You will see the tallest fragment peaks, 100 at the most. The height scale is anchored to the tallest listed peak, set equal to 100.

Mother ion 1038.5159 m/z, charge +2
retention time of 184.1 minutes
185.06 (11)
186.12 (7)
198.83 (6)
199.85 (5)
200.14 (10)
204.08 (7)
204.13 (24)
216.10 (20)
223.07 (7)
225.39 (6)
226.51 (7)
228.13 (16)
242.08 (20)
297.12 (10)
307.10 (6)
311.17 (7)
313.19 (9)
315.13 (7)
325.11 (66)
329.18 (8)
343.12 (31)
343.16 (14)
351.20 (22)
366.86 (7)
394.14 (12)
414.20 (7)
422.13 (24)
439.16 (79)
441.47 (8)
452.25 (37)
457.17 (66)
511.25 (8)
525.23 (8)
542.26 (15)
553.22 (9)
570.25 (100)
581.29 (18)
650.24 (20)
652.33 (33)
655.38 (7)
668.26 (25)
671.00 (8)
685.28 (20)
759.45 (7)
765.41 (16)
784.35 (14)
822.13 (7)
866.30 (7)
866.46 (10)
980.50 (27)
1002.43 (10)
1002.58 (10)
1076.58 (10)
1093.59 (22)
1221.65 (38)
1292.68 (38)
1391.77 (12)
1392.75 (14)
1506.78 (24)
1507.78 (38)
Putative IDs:
1. SN[Ammonia-loss]GTNIDVAGAINTLAETFGK | 0.70
What each peak is: [(570.25, "b6"), (439.16, "b5-H2O"), (325.11, "b4-H2O"), (457.17, "b5"), (1292.68, "y13"), (1221.65, "y12"), (1507.78, "y15 M+1"), (452.25, "y4"), (652.33, "y6"), (343.12, "b4"), (980.50, "y9"), (668.26, "b7-NH3"), (204.13, "y2"), (1506.78, "y15"), (351.20, "y3"), (1093.59, "y10"), (216.10, "int. TN"), (242.08, "b3"), (685.28, "b7"), (581.29, "y5"), (228.13, "int. NI"), (765.41, "y7"), (542.26, "a6"), (343.16, "int. NID"), (784.35, "b8"), (185.06, "b2"), (866.46, "y8"), (200.14, "int. NI-CO"), (313.19, "int. AGAI"), (553.22, "b6-NH3"), (329.18, "int. TNI"), (311.17, "int. TNI-H2O"), (315.13, "a4"), (186.12, "y2-H2O")]

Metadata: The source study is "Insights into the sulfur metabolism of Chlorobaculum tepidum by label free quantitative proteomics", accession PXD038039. Species: Chlorobaculum tepidum TLS. The sample: material: whole cell lysate; time: 40 hours post incubation. Digest: trypsin. Acquired with HCD fragmentation.